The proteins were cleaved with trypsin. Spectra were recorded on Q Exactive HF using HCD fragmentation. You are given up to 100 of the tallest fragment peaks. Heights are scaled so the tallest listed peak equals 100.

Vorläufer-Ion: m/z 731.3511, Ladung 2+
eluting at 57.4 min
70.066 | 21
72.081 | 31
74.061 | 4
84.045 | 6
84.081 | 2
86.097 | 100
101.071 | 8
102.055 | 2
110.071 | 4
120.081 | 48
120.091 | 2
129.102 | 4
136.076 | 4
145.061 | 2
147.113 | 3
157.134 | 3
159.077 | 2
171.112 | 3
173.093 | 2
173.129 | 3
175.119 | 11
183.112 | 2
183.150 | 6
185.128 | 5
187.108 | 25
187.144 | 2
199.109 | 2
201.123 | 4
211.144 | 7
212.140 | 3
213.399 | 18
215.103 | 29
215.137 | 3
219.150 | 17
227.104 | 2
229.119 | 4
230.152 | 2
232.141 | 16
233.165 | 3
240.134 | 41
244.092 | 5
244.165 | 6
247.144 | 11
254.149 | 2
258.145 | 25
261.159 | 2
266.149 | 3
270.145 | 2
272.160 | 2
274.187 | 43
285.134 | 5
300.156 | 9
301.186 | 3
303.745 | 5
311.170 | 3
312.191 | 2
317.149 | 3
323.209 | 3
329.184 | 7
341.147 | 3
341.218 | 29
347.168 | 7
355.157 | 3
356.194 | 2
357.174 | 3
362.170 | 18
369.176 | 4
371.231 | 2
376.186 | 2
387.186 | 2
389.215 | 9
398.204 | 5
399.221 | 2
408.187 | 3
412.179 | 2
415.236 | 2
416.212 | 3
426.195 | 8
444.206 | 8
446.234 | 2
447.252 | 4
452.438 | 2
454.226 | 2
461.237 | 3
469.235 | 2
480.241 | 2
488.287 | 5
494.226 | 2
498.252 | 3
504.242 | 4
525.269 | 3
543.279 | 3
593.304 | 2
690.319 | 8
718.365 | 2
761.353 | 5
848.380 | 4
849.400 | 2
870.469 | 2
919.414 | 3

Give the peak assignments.
175.12  y1 +R
274.19  y2 +V
389.22  y3 +D
504.24  y4 +D
690.32  y5 +W
761.35  y6 +A
848.38  y7 +S
919.41  y8 +A
145.06  b2 +GS
258.15  b3 +L
329.18  b4 +A
444.21  b5 +D
543.28  b6 +V
240.13  b3-H2O
311.17  b4-H2O
426.20  b5-H2O
525.27  b6-H2O
230.15  a3
301.19  a4
416.21  a5
157.13  int(LA-CO)
159.08  int(AS)
171.11  int(VA)
173.13  int(SL-CO)
183.11  int(SL-H2O)
185.13  int(LA)
201.12  int(SL)
254.15  int(SLA-H2O)
272.16  int(SLA)
300.16  int(LAD)
357.17  int(ADVA)
387.19  int(SLAD)
399.22  int(LADV)
72.08  immonium V
86.10  immonium L/I

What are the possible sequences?
GSLADVASAWDDVR, probability 0.99
Probably co-isolated: DVFVEPEGVFPPK/2 at m/z 730.37, with y1 147.11, b2 215.10, y2 244.17, y3 341.22, b3 362.17, b4 461.24, y4 488.29, y8 870.47